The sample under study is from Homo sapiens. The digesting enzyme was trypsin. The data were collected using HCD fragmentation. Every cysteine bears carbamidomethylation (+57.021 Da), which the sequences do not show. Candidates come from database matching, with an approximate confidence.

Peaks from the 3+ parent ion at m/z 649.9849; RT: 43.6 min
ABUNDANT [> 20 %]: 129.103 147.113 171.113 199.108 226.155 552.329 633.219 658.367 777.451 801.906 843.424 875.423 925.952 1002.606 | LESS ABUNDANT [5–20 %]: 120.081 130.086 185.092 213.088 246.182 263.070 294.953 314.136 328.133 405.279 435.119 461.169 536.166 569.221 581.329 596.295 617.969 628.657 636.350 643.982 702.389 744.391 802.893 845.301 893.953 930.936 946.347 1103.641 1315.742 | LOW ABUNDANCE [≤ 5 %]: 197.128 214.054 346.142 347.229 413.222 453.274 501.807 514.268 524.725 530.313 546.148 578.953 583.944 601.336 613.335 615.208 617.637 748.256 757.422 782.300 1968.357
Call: PTM(ox)DGDPDTPKPVSFTVK
Confidence: confident
Other possibilities: -
Mods: oxidation on M3 | Chemical formula: C85H134N20O30S | Calculated mass: 1946.9295 Da | Precursor error: +1.7 ppm | Matched intensity: 86% | Protein match: Cathelicidin antimicrobial peptide (CAMP, P49913) | Protein positions: 65-82
Interpreted peaks: imm F 120.08; y1-H2O 129.10; y1-NH3 130.09; y1 147.11; a2 171.11; int. DP-CO 185.09; int. PV 197.13; b2 199.11; int. DP 213.09; int. PK 226.16; y2 246.18; int. M(ox)D 263.07; int. PDT 314.14; b3-H2O 328.13; b3 346.14; y3 347.23; int. M(ox)DGD 435.12; y8++ 453.27; b4 461.17; y9++ 501.81; y10++ 552.33; b6-CH4SO 569.22; y5 581.33; b6-H2O 615.21; y17+++ 617.64; y17+++ 13C 617.97; b6 633.22; p-H2O+++ 643.98; y12++ 658.37; y14++ 744.39; y7 777.45; y15++ 801.91; y16-CH4SO++ 843.42; b8 845.30; y16++ 875.42; y17-CH4SO++ 893.95; y17++ 925.95; b9 946.35; y9 1002.61; y10 1103.64; y12 1315.74